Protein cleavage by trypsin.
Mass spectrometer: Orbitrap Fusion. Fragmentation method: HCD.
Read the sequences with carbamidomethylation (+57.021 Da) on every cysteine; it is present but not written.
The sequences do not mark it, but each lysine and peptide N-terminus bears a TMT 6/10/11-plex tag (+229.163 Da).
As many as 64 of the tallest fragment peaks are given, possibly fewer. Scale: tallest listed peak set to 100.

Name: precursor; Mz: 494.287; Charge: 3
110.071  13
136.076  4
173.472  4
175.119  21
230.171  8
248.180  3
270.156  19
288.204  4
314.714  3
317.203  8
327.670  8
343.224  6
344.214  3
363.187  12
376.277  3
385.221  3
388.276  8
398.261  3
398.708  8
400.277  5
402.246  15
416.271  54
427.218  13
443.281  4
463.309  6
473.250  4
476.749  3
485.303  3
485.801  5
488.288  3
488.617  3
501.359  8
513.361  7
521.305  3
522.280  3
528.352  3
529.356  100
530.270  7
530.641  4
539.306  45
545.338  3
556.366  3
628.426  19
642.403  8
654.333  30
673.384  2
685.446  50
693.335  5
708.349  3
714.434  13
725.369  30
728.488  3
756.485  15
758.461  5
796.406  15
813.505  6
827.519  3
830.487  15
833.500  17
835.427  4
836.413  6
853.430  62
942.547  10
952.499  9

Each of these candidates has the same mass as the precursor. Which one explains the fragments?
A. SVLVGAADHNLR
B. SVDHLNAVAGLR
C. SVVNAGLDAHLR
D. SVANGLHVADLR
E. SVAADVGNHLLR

Select A (SVLVGAADHNLR).

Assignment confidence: 0.99
Identified fragments: 529.356 (b3); 853.430 (y8); 416.271 (b2); 685.446 (b5); 539.306 (y4); 725.369 (y6); 654.333 (y5); 175.119 (y1); 270.156 (y4++); 628.426 (b4); 756.485 (b6); 402.246 (y3); 796.406 (y7); 110.071 (H immonium); 427.218 (y8++); 363.187 (y6++); 942.547 (b8); 952.499 (y9); 230.171 (cleaved tag); 327.670 (y5++); 398.708 (y7++); 501.359 (a3); 317.203 (b1); 388.276 (a2); 288.204 (y2); 728.488 (a6); 522.280 (y4-NH3); 827.519 (b7); 476.749 (y9++); 488.288 (parent-H2O+++); 385.221 (y3-NH3); 708.349 (y6-NH3); 398.261 (b2-H2O)